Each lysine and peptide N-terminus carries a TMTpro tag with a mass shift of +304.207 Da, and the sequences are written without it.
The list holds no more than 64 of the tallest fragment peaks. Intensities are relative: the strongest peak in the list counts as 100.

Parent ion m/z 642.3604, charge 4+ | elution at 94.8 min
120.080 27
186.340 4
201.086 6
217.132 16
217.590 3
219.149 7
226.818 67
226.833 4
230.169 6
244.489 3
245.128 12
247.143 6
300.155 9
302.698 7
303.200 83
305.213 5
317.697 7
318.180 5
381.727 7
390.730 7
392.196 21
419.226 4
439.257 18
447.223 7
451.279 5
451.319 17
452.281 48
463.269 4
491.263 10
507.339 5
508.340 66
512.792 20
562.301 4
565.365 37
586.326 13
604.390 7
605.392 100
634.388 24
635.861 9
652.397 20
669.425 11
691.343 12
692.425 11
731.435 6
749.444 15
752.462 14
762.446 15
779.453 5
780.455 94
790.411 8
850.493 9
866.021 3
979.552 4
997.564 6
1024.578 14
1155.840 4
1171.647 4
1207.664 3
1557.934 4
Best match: FLSQPFFVAEVFTGSPGK (confident, 99%)
Molecular formula: C111[13C]14H186N22[15N]4O31
Calculated mass: 2565.4128 Da
Matched intensity: 76%
Bonds covered: 13 of 17
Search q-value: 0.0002
Identified fragments: 451.319: y1; 508.340: y2; 605.392: y3; 303.200: y3(2+); 692.425: y4; 749.444: y5; 850.493: y6; 997.564: y7; 452.281: b1; 565.365: b2; 652.397: b3; 780.455: b4; 1024.578: b6; 1171.647: b7; 731.435: y5-H2O; 979.552: y7-H2O; 1207.664: y9-H2O; 634.388: b3-H2O; 762.446: b4-H2O; 752.462: a4; 201.086: int(AE); 217.132: int(PF-CO); 219.149: int(FV-CO); 245.128: int(PF); 247.143: int(FV); 300.155: int(VAE); 318.180: int(FVA); 392.196: int(PFF); 447.223: int(FVAE); 491.263: int(PFFV); 562.301: int(PFFVA); 691.343: int(PFFVAE); 120.080: imm(F); 305.213: tag ion

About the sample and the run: The peptides result from digestion with trypsin. Acquisition was done on Orbitrap Fusion Lumos.